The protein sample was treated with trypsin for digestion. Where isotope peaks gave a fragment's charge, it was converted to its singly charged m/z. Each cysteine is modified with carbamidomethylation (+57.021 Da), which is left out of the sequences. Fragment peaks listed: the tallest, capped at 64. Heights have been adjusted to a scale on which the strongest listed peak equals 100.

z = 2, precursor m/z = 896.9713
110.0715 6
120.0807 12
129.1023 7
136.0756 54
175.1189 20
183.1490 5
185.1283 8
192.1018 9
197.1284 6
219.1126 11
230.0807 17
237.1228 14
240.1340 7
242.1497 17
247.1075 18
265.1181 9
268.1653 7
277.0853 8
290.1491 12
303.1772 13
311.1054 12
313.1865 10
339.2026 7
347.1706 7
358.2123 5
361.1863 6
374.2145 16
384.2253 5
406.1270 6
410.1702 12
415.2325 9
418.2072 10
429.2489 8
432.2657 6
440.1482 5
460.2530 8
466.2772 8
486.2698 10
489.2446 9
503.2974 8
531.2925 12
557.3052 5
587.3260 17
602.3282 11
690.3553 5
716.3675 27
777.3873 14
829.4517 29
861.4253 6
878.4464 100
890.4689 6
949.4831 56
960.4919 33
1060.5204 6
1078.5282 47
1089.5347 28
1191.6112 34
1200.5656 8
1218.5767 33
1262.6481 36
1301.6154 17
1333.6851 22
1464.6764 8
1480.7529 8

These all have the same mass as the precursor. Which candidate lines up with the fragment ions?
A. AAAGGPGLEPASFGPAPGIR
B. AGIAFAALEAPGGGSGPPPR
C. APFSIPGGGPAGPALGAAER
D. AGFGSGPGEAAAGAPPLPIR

The answer is B. b and y ions matched to peaks: 1 for A, 14 for B, 1 for C and 1 for D.

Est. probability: 99%
Labelled peaks:
175.1189 y1
466.2772 y4
878.4464 y10
949.4831 y11
1078.5282 y12
1191.6112 y13
1262.6481 y14
1333.6851 y15
1480.7529 y16
242.1497 b3
313.1865 b4
460.2530 b5
531.2925 b6
602.3282 b7
861.4253 y10-17
1060.5204 y12-18
503.2974 a6
185.1283 internal-IA
219.1126 internal-AF
290.1491 internal-AFA
361.1863 internal-AFAA
120.0807 imm. F